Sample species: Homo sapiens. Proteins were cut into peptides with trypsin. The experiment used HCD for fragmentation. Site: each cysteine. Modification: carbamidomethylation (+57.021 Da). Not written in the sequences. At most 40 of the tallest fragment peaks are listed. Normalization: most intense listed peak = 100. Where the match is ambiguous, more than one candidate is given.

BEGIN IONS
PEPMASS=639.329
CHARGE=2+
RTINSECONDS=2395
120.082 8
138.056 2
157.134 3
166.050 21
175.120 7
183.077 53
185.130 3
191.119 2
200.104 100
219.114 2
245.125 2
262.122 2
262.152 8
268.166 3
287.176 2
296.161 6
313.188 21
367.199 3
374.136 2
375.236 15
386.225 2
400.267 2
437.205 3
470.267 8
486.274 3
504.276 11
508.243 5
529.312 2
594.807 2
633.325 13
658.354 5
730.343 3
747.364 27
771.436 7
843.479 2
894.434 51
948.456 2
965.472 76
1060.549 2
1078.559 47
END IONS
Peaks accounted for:
b2 200.104
y8 965.472
b2-NH3 183.077
y7 894.434
y9 1078.559
y6 747.364
b3 313.188
y3 375.236
y5 633.325
y4 504.276
y2 262.152
imm. F 120.082
y1 175.120
b3-NH3 296.161
y6-NH3 730.343
IA-CO internal 157.134
IA internal 185.130
b4-NH3 367.199
y4-H2O 486.274
AF-CO internal 191.119
AF internal 219.114
y10-H2O++ 594.807
y9-H2O 1060.549
y2-NH3 245.125
Possible sequences: {"AQIAFNEELSR": "99%"}
Monoisotopic mass: 1276.6412 Da; Bonds covered: 9 of 10; Source protein: Cilia- and flagella-associated protein 53 (CFAP53, Q96M91); Location: 182-192; Taxon: Homo sapiens; Residues the ladder does not order: A1-Q2